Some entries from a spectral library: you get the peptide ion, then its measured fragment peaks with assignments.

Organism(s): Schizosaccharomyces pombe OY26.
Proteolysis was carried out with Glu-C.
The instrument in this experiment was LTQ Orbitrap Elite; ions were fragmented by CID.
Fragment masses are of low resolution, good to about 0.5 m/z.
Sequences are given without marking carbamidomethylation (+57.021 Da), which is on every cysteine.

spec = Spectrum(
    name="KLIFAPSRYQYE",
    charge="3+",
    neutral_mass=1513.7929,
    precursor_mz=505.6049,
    ions=[(148.08,4,"y1"),(281.05,4),(282.06,3),(283.05,5),(293.07,3,"y2-H2O"),(311.13,16,"y2"),(312.05,2),(343.07,2),(387.15,2),(401.02,3),(417.08,7),(418.08,2),(435.84,2),(441.10,2),(454.48,4),(455.98,2),(456.77,2),(457.55,8,"b8++"),(463.12,10,"y7-H2O++ or y7-NH3++"),(471.90,30,"y7++"),(473.25,2),(478.82,2),(538.93,4,"b9++"),(563.35,5),(573.40,17,"b5"),(574.40,5,"b5 isotope"),(581.52,3),(589.17,3),(594.09,28,"b10-H2O++"),(603.07,98,"b10++"),(625.07,2),(627.46,3),(667.14,10),(670.54,2,"b6"),(675.64,40,"b11-H2O++"),(684.63,100,"b11++"),(685.84,3),(749.41,6),(750.63,2),(942.52,2,"y7")]
)
ID confidence: near certain

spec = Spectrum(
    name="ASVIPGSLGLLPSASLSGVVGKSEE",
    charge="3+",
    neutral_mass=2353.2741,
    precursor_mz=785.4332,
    ions=[(371.40,11,"b4"),(492.26,10,"y4"),(546.27,9,"y11++"),(549.29,25,"y5"),(550.24,10,"y5 isotope"),(564.42,10),(571.34,8),(572.36,12),(582.49,15),(621.35,14),(639.57,11),(648.40,12,"y6"),(657.37,14),(664.83,7,"y14-H2O++"),(673.99,18,"y14++"),(712.23,7),(723.77,11),(750.37,15),(798.51,7),(804.39,14,"y8 or b18++"),(854.32,21,"b19++"),(891.47,12,"y9"),(895.56,13,"b10"),(903.96,25),(932.82,9),(980.86,7),(984.23,43),(992.44,20,"y21++"),(993.14,100),(997.09,17),(998.64,9),(999.64,10),(1008.55,22,"b11"),(1009.79,8),(1039.95,21,"b23++ or y22-H2O++"),(1065.46,15),(1095.34,8,"b24-H2O++"),(1096.51,8),(1104.49,83,"b24++"),(1105.28,17)]
)
ID confidence: near certain